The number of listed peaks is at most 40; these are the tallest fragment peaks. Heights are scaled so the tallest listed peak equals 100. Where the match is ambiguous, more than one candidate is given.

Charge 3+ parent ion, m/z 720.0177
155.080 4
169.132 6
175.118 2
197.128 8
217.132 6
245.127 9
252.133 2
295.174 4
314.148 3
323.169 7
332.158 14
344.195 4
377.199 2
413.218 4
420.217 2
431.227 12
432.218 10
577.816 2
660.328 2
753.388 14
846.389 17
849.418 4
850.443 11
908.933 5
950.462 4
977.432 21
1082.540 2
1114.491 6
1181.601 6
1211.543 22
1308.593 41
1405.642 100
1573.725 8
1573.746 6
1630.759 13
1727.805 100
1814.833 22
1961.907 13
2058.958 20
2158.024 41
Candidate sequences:
1. VPFSPGPAPPPHMGELDQER	99%
Modifications: none
Molecular formula: C96H144N26O29S
Monoisotopic mass: 2157.0313 Da
Error: -0.0 ppm
Matched intensity: 94%
Organism: Homo sapiens
Residues whose order the peaks leave open: P7-A8, G14-E15, L16-D17, Q18-E19
Matched peaks: 1727.805 (y16), 1405.642 (y12), 2158.024 (precursor), 1308.593 (y11), 1814.833 (y17), 1211.543 (y10), 977.432 (y8), 2058.958 (y19), 846.389 (y7), 753.388 (b8), 332.158 (internal-PFS), 1630.759 (y15), 1961.907 (y18), 431.227 (b4), 850.443 (b9), 432.218 (y3), 245.127 (internal-PF), 197.128 (b2), 323.169 (internal-PGPA), 217.132 (internal-PF-CO), 1181.601 (b12), 169.132 (a2), 1114.491 (y9), 1573.746 (y14), 344.195 (b3), 155.080 (internal-PG), 413.218 (b4-H2O), 314.148 (internal-PFS-H2O), 175.118 (y1), 252.133 (internal-PGP), 660.328 (y5)

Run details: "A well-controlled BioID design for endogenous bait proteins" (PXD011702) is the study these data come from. The biological source of the sample is Homo sapiens. Peptides were produced with trypsin as the protease. Spectra from Q Exactive. These are deconvoluted peaks, so an ion of higher charge, the precursor included, can appear at its 1+ m/z.